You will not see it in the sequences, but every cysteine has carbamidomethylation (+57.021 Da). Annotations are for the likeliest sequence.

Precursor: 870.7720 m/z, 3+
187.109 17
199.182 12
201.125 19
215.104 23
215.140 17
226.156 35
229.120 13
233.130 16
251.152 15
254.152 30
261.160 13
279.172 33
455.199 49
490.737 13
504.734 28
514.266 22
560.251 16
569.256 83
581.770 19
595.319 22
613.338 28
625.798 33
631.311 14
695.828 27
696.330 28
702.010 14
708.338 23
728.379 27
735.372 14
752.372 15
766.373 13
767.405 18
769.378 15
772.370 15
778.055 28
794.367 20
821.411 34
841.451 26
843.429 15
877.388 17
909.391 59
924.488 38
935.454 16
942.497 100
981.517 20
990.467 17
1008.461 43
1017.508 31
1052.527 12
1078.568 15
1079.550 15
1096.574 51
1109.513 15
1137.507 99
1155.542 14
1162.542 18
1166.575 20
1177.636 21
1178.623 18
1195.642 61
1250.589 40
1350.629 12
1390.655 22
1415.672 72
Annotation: y2 +LF at 279.172 | y10 at 1155.542 | y12 +PY at 1415.672 | y12^2 at 708.338 | b2 +VD at 215.104 | b5 +GNK at 514.266 | b6 +V at 613.338 | b8 +DL at 841.451 | b9 +T at 942.497 | b11 +PG at 1096.574 | b12 +V at 1195.642 | b14^2 +PY at 728.379 | b20^2 at 1052.527 | b22^2 +VE at 1166.575 | y2-H2O at 261.160 | b6-H2O at 595.319 | b9-H2O at 924.488 | b11-H2O at 1078.568 | b11-NH3 at 1079.550 | b12-H2O at 1177.636 | b12-NH3 at 1178.623 | a2 at 187.109 | int PGV at 254.152
Top hit: VDGNKVDLTPGVPYSHTAHDVELF (0.90)
Modified residues: none
Formula: C117H176N30O38
Bond coverage: 10 of 23
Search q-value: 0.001
Source protein: Putative vitellogenin-2 (A0A4D5RGL4)
Residues: 1432-1455

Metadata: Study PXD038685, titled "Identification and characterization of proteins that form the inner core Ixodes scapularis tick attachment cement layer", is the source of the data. Species in the dataset: Ixodes scapularis and Oryctolagus cuniculus. Enzyme used for proteolysis: trypsin. Instrument = Q Exactive HF.